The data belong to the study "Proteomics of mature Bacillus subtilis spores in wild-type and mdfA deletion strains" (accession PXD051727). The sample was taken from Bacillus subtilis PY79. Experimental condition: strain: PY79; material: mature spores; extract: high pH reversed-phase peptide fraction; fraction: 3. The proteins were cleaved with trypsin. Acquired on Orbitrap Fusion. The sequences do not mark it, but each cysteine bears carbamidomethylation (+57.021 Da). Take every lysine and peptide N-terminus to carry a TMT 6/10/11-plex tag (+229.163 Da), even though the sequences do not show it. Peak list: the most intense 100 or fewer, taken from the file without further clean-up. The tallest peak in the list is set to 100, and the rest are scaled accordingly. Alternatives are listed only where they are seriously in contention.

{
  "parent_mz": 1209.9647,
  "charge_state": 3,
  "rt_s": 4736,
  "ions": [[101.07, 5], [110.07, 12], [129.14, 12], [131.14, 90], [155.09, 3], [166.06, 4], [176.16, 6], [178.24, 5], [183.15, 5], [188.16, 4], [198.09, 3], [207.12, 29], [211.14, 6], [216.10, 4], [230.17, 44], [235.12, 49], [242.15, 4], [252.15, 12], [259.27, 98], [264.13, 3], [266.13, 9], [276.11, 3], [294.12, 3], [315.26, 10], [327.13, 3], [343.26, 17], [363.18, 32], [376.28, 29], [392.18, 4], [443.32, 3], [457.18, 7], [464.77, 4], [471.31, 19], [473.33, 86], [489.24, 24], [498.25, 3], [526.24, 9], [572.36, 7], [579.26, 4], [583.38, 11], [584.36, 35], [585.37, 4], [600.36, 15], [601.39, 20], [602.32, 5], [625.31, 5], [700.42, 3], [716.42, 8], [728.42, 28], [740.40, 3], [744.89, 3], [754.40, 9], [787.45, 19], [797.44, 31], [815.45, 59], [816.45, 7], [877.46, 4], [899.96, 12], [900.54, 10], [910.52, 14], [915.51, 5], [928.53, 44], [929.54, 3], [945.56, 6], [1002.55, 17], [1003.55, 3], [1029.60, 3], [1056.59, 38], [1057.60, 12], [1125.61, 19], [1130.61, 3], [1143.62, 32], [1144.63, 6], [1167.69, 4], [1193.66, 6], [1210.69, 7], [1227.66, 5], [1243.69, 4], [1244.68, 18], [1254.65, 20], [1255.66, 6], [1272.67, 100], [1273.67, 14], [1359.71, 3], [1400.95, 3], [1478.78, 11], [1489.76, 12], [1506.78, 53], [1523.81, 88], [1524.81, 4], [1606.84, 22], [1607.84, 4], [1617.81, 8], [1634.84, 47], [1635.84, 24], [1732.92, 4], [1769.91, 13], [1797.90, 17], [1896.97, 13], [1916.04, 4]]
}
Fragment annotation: 1272.67 [b9], 131.14 [reporter], 473.33 [y2], 815.45 [b5], 1506.78 [b11], 235.12 [PH internal], 1634.84 [b12], 928.53 [b6], 230.17 [cleaved tag], 1056.59 [b7], 584.36 [y3-NH3], 1143.62 [b8], 363.18 [PHQ internal], 797.44 [b5-H2O], 376.28 [y1], 207.12 [PH-CO internal], 728.42 [b4], 489.24 [PLYD internal], 1635.84 [b12 isotope], 1606.84 [a12], 1254.65 [b9-H2O], 601.39 [y3], 471.31 [b2], 787.45 [y5], 1125.61 [b8-H2O], 1244.68 [a9], 1002.55 [y7], 343.26 [b1], 1797.90 [b13], 600.36 [b3], 1273.67 [b9 isotope], 910.52 [b6-H2O], 1769.91 [a13], 1896.97 [b14], 129.14 [reporter], 1057.60 [b7 isotope], 1489.76 [b11-NH3], 110.07 [immonium H], 1478.78 [a11], 583.38 [y3-H2O], 900.54 [a6], 315.26 [a1], 526.24 [PHQY internal], 266.13 [HQ internal], 716.42 [y4], 1617.81 [b12-NH3], 816.45 [b5 isotope], 572.36 [a3], 211.14 [PL internal], 1255.66 [b9-H2O isotope], 1144.63 [b8 isotope], 183.15 [PL-CO internal], 101.07 [immonium Q], 915.51 [y6], 625.31 [PHQYV internal], 602.32 [PLYDI internal], 242.15 [LQ internal], 1607.84 [a12 isotope], 1243.69 [y9], 585.37 [y3-NH3 isotope], 392.18 [LYD internal], 216.10 [QS internal], 929.54 [b6 isotope], 700.42 [a4], 198.09 [QS-H2O internal], 744.89 [b11-H2O²⁺], 1130.61 [y8], 1003.55 [y7 isotope], 443.32 [a2]
Interpretation: LQEQSLQSEPHQYVPLYDIQSQADQPK
Estimated probability: 98%
Next best: n/a
Mods: only the fixed ones
Monoisotopic mass: 3626.8622 Da
Precursor error: +2.8 ppm
Share of listed intensity explained: 81%
Organism: Bacillus subtilis
Order taken from the database: P10-H11, P15-D18